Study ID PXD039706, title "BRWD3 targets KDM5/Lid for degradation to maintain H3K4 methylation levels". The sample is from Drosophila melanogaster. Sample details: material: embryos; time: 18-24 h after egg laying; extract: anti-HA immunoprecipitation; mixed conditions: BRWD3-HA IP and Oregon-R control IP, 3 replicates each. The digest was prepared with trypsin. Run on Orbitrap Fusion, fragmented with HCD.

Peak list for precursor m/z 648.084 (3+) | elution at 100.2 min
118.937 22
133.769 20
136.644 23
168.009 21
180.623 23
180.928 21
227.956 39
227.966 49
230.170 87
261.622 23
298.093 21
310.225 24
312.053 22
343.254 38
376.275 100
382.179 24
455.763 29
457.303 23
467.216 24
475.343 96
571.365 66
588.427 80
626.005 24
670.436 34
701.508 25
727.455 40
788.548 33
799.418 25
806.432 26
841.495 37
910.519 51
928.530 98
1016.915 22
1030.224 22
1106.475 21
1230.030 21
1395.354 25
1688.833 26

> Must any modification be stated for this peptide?
Yes (a TMT 6/10/11-plex tag on the N-terminus and a TMT 6/10/11-plex tag on K14).

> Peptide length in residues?
14 amino acid residues.

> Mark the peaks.
230.170 is cleaved tag, 376.275 is y1, 475.343 is y2, 571.365 is b3, 588.427 is y3, 670.436 is b4, 701.508 is y4, 727.455 is b5, 788.548 is y5, 841.495 is b6, 910.519 is b7-H2O, 928.530 is b7

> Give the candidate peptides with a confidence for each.
(tmt)-EVLVGNSIISLLVK(tmt), very high, 99%

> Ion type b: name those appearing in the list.
b3, b4, b5, b6 and b7.

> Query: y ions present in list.
y1, y2, y3, y4 and y5.